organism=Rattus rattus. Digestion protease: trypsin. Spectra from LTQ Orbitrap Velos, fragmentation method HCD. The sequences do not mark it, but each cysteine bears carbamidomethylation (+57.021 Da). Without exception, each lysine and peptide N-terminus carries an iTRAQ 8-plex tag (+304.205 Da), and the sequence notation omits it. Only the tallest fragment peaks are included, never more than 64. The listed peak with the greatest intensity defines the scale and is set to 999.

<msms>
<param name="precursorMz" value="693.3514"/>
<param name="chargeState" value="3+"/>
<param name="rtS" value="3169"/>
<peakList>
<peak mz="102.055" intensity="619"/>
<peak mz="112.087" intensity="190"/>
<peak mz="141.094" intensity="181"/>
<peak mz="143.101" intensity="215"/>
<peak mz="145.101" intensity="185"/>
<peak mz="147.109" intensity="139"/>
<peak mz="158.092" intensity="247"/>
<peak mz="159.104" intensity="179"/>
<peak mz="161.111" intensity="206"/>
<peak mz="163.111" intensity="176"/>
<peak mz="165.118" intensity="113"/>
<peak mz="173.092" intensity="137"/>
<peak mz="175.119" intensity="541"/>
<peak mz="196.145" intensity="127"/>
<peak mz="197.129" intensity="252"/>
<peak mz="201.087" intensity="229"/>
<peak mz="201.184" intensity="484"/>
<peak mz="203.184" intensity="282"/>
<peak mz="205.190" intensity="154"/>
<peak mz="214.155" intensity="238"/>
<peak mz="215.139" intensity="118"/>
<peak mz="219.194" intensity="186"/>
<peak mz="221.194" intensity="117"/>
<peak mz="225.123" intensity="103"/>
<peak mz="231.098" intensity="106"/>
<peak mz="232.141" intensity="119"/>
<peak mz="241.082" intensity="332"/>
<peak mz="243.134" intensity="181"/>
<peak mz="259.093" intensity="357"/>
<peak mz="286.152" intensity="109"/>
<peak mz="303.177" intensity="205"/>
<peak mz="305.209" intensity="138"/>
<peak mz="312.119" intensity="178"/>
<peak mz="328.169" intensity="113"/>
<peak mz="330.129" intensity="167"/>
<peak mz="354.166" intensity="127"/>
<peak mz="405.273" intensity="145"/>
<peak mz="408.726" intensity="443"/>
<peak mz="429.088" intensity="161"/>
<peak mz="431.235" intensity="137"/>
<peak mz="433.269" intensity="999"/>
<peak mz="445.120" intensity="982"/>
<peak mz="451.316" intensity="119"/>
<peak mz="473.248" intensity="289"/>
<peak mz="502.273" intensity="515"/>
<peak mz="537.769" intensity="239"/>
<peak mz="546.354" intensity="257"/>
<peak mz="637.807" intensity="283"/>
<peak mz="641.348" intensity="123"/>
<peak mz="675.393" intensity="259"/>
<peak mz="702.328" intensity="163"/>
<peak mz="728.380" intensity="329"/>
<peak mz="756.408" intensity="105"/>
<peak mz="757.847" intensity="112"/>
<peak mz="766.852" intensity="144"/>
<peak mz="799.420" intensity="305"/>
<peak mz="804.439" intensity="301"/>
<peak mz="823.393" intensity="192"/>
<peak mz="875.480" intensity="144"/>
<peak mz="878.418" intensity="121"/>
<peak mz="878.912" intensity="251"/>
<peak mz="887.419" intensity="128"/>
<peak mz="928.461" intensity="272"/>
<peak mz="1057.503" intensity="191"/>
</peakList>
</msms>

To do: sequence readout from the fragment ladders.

For precursor m/z 693.3514 and charge 3+: neutral mass 2077.032 Da.

y ladder, starting at 19.018 for water plus a proton, read from the C-terminus:
y1 175.119: +156.101 = R
y2 232.141: +57.022 = G
y3 303.177: +71.036 = A
y4 431.235: +128.058 = Q
y5 502.273: +71.038 = A
Intact peptide (MH+) less the final y ion: 1575.77 = a gap that this step does not resolve

b ions: N-terminus first, starting mass one proton (1.007):
b1 433.269: +432.262 = Q with the terminal +304.21
b2 546.354: +113.085 = L/I
b3 675.393: +129.039 = E
b4 804.439: +129.046 = E
b5 875.480: +71.041 = A

The complement of y 502.273 lies 701.29 from b 875.480: a gap that this step does not resolve

These singly charged ions give only part of the sequence: QLEEA[701.29]AQAGR. L = Leu or Ile.

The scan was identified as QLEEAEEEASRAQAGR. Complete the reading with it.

Gap 701.29 -> EEEASR (701.298)
Total: 2077.034 Da calculated, 2077.032 Da from the precursor.

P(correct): 99%
Fragment matches: E immonium 102.06 | R-NH3 immonium 112.09 | y1-NH3 158.09 | internal-EA-CO 173.09 | y1 175.12 | internal-EA 201.09 | internal-LE-CO 215.14 | internal-LE-H2O 225.12 | internal-EE-CO 231.10 | y2 232.14 | internal-EE-H2O 241.08 | internal-LE 243.13 | internal-EE 259.09 | y3-NH3 286.15 | y3 303.18 | cleaved tag 305.21 | internal-EEA-H2O 312.12 | internal-EEA 330.13 | a1 405.27 | y8^2 408.73 | y4 431.24 | b1 433.27 | y9^2 473.25 | y5 502.27 | y10^2 537.77 | b2 546.35 | y12^2 637.81 | y6-NH3 641.35 | b3 675.39 | y13^2 702.33 | y7-NH3 728.38 | y14-H2O^2 757.85 | y14^2 766.85 | y8-NH3 799.42 | b4 804.44 | y15^2 823.39 | b5 875.48 | y9-NH3 928.46 | y10-NH3 1057.50